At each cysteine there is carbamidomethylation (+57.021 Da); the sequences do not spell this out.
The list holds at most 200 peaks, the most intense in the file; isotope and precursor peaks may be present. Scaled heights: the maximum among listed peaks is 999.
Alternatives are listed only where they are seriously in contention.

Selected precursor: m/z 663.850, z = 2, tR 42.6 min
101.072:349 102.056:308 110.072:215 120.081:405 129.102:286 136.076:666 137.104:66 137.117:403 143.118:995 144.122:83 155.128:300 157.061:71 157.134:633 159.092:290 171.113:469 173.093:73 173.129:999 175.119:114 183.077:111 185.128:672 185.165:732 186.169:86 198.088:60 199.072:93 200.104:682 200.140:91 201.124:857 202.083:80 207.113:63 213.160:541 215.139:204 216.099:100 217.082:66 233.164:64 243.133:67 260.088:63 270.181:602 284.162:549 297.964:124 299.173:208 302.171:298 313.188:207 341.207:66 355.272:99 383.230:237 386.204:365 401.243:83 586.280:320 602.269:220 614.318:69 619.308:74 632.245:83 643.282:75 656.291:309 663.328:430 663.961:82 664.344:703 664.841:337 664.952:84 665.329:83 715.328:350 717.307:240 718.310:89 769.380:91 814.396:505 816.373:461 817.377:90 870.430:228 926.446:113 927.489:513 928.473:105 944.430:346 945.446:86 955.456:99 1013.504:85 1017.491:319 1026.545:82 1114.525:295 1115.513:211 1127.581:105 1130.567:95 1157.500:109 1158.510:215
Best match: VLGIQVDTDGSGR(+10)
Estimated confidence: 99%
Modifications: a heavy SILAC label on R13
Chemical formula: C48[13C]6H93N13[15N]4O21
Intensity explained: 25%
From protein: DNA replication licensing factor MCM5 (MCM5, P33992)
Residues whose order the peaks leave open: T8-D9, G10-G12
Fragment annotation:
185.128 y(1)
386.204 y(4)
602.269 y(6)
717.307 y(7)
816.373 y(8)
944.430 y(9)
1114.525 y(11)
614.318 y(12)(2+)
213.160 b(2)
270.181 b(3)
185.165 a(2)
202.083 internal GSG
260.088 internal DGS
299.173 internal GIQ
101.072 immonium Q
186.169 a(2) isotope
718.310 y(7) isotope
817.377 y(8) isotope

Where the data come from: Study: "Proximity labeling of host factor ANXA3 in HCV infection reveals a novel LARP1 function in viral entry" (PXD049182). SILAC-labeled Huh7.5 cells, biotin labeling, streptavidin pull-down of mixed light/heavy lysates, SDS-PAGE and in-gel trypsin digestion; nanoAcquity C18 60 min gradient, Q Exactive DDA top15 HCD. Experimental condition: organism: Homo sapiens; hepatitis C virus; strain: Huh7.5; material: cell lysate streptavidin pull-down; extract: biotinylated proteins, streptavidin enrichment, in-gel trypsin digest. Protease for the digest: trypsin. Instrument: Q Exactive; fragmentation: HCD.